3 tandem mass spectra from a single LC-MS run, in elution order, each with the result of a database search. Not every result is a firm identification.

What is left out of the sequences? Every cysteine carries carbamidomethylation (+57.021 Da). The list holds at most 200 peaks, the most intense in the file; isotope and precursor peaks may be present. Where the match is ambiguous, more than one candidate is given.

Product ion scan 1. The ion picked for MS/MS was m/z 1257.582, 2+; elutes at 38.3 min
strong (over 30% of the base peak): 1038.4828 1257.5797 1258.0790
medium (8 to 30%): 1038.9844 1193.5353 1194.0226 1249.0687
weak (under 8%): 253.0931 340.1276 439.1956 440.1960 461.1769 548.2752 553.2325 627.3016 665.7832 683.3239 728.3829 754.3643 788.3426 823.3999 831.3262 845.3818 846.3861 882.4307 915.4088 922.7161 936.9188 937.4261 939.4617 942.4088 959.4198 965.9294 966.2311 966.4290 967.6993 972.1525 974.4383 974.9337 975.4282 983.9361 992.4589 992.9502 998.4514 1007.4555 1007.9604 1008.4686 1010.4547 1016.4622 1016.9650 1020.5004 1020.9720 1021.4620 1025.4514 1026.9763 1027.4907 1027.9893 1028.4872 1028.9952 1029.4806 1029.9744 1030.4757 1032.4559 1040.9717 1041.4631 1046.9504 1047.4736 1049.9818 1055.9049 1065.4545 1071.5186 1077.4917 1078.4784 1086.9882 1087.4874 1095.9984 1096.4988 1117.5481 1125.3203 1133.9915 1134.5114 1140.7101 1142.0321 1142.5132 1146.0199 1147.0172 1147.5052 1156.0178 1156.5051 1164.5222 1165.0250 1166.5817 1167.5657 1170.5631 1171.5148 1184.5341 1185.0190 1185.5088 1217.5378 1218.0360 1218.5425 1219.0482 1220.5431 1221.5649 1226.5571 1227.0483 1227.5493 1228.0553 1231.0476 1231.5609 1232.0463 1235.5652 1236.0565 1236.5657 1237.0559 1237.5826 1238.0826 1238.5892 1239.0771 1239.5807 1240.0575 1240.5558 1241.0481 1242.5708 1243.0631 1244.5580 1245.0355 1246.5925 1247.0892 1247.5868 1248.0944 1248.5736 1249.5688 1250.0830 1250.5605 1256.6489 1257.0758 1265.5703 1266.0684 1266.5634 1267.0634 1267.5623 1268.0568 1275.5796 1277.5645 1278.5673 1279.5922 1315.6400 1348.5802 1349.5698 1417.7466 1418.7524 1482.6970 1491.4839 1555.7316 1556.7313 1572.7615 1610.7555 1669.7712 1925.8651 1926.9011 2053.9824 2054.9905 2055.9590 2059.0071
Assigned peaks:
- 845.3818: y7
- 959.4198: y8 +N
- 1348.5802: y11 +PYE
- 1038.4828: y17²⁺
- 1095.9984: y18²⁺ +D
- 1164.5222: y19²⁺ +H
- 439.1956: b4
- 683.3239: b6 +PF
- 1166.5817: b10
- 1555.7316: b13 +PYE
- 1669.7712: b14 +N
- 1029.9744: b17²⁺ +FQN
- 1156.0178: b19²⁺ +TE(na)
- 1184.5341: b20²⁺ +G
- 665.7832: y11-H2O²⁺
- 1029.4806: y17-H2O²⁺
- 1086.9882: y18-H2O²⁺
- 1087.4874: y18-NH3²⁺
- 992.4589: b9-H2O
- 1246.5925: b11-NH3
- 1926.9011: b16-H2O
- 1020.9720: b17-H2O²⁺
- 1021.4620: b17-NH3²⁺
- 1147.5052: b19-NH3²⁺
- 1248.5736: prec-H2O²⁺
- 1249.0687: prec-NH3²⁺
- 1257.5797: prec²⁺
- 253.0931: HD internal
- 340.1276: SHD internal
- 728.3829: PFAQQR internal
- 440.1960: b4 iso1
- 846.3861: y7 iso1
- 1030.4757: b17²⁺ iso1
- 1038.9844: y17²⁺ iso1
- 1096.4988: y18²⁺ iso1
- 1165.0250: y19²⁺ iso1
- 1247.5868: b11-NH3 iso1
- 1249.5688: prec-NH3²⁺ iso1
- 1258.0790: prec²⁺ iso1
- 1556.7313: b13 iso1
Proposed peptide: VSHDPFAQQRPYENFQNTEGK plus a sodium ion in place of a proton (+21.982 Da), site not determined
How sure: toss-up

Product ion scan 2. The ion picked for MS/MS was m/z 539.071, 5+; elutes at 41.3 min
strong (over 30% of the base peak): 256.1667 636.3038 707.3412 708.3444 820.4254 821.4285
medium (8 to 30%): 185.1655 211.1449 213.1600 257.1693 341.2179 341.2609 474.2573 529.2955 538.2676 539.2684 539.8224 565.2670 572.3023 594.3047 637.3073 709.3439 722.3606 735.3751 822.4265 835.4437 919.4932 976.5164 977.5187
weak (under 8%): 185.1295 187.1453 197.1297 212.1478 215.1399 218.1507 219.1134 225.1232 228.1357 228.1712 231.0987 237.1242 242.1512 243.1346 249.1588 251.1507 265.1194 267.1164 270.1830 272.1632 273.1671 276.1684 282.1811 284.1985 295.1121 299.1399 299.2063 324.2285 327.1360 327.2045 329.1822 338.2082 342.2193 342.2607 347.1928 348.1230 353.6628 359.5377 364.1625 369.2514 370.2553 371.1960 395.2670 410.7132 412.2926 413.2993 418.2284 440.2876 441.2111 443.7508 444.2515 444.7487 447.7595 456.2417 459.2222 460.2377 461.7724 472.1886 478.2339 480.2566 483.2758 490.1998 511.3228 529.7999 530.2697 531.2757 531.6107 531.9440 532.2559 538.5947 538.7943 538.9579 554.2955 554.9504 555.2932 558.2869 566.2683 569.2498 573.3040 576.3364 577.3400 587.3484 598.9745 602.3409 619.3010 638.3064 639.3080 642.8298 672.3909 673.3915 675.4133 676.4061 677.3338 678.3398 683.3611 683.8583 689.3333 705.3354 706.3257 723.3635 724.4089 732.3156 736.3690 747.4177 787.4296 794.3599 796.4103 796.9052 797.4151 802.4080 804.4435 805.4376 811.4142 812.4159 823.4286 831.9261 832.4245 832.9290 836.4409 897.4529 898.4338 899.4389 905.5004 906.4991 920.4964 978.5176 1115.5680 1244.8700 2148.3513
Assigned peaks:
- 474.2573: y4
- 602.3409: y5 +K
- 787.4296: y7 +NA
- 443.7508: y8²⁺ +V
- 1115.5680: y10 +ND
- 558.2869: y10²⁺
- 683.3611: y12²⁺ +HL
- 796.4103: y14²⁺ +PE
- 531.2757: y14³⁺
- 831.9261: y15²⁺ +A
- 554.9504: y15³⁺
- 897.4529: y16²⁺ +M
- 707.3412: y18³⁺ +YY
- 459.2222: b5
- 572.3023: b6 +L
- 735.3751: b7 +Y
- 898.4338: b8 +Y
- 456.2417: y4-H2O
- 441.2111: b5-H2O
- 554.2955: b6-H2O
- 272.1632: GTL internal
- 327.2045: KPT internal
- 329.1822: GGTL internal
- 364.1625: PEH internal
- 444.2515: y8²⁺ iso1
- 444.7487: y8²⁺ iso2
- 531.6107: y14³⁺ iso1
- 531.9440: y14³⁺ iso2
- 573.3040: b6 iso1
- 683.8583: y12²⁺ iso1
- 796.9052: y14²⁺ iso1
- 832.4245: y15²⁺ iso1
- 832.9290: y15²⁺ iso2
- 899.4389: b8 iso1
Proposed peptide: KN(deam)GGTLYYMAPEHLNDVNAKPTEK
How sure: long shot

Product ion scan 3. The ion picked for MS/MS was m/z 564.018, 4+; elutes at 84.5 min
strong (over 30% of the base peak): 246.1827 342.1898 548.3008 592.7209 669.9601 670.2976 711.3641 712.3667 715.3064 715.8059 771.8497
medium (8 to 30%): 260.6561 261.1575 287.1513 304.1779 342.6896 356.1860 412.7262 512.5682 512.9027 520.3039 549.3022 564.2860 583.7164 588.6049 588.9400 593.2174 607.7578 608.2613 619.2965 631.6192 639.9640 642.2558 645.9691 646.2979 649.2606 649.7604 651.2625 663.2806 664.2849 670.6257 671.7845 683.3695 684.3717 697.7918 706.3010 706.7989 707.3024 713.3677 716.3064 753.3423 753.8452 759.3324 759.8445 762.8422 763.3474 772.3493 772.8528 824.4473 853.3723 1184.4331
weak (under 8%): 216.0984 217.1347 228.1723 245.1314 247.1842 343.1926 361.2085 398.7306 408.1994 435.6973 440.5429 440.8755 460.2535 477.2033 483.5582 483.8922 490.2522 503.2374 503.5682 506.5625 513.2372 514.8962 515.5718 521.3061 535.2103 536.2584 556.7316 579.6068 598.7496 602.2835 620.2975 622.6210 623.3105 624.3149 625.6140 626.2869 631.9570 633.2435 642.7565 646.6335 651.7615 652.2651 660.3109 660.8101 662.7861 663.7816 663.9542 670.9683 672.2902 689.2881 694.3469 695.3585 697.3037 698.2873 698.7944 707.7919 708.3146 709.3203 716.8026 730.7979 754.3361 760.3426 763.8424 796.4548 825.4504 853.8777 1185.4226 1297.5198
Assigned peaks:
- 246.1827: y2 +VK
- 361.2085: y3 +D
- 490.2522: y4 +E
- 619.2965: y5 +E
- 607.7578: y10²⁺
- 671.7845: y11²⁺ +Q
- 715.3064: y12²⁺ +S
- 771.8497: y13²⁺ +L
- 853.3723: y14²⁺ +Y
- 304.1779: b2 +FR
- 548.3008: b4 +PF
- 711.3641: b5 +Y
- 356.1860: b5²⁺
- 824.4473: b6 +L
- 412.7262: b6²⁺
- 660.3109: b10²⁺
- 228.1723: y2-H2O
- 598.7496: y10-H2O²⁺
- 662.7861: y11-H2O²⁺
- 663.2806: y11-NH3²⁺
- 706.3010: y12-H2O²⁺
- 762.8422: y13-H2O²⁺
- 287.1513: b2-NH3
- 520.3039: a4
- 683.3695: a5
- 796.4548: a6
- 216.0984: SQ internal
- 217.1347: PF-CO internal
- 245.1314: PF internal
- 247.1842: y2 iso1
- 521.3061: a4 iso1
- 549.3022: b4 iso1
- 608.2613: y10²⁺ iso1
- 620.2975: y5 iso1
- 660.8101: b10²⁺ iso1
- 663.7816: y11-NH3²⁺ iso1
- 664.2849: y11-NH3²⁺ iso2
- 672.2902: y11²⁺ iso1
- 684.3717: a5 iso1
- 706.7989: y12-H2O²⁺ iso1
- 707.3024: y12-H2O²⁺ iso2
- 712.3667: b5 iso1
- 713.3677: b5 iso2
- 715.8059: y12²⁺ iso1
- 716.3064: y12²⁺ iso2
- 716.8026: y12²⁺ iso3
- 763.3474: y13-H2O²⁺ iso1
- 763.8424: y13-H2O²⁺ iso2
- 772.3493: y13²⁺ iso1
- 772.8528: y13²⁺ iso2
- 825.4504: b6 iso1
- 853.8777: y14²⁺ iso1
Proposed peptide: FRPFYLSQLEESVEEDVK + a calcium ion in place of two protons (+37.947 Da) (site open)
How sure: very likely
Species: Homo sapiens

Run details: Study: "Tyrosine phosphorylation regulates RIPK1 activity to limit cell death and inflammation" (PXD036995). The origin of the sample is Homo sapiens. The study asks how tyrosine phosphorylation of RIPK1 regulates TNF-induced cell death and inflammation. For the proteomics part, Flag-tagged human RIPK1 was overexpressed in HEK293T cells and immunoprecipitated to identify associated proteins, including candidate kinases, by LC-MS/MS of excised gel bands. Conditions of this sample: strain: HEK293T; material: cells; genotype: overexpression of Flag-tagged human RIPK1; treatment: anti-Flag pull-down of Flag-RIPK1; extract: anti-Flag immunoprecipitate, in-gel tryptic digest. Digestion: trypsin. MS instrument: Orbitrap Fusion | fragmentation: HCD.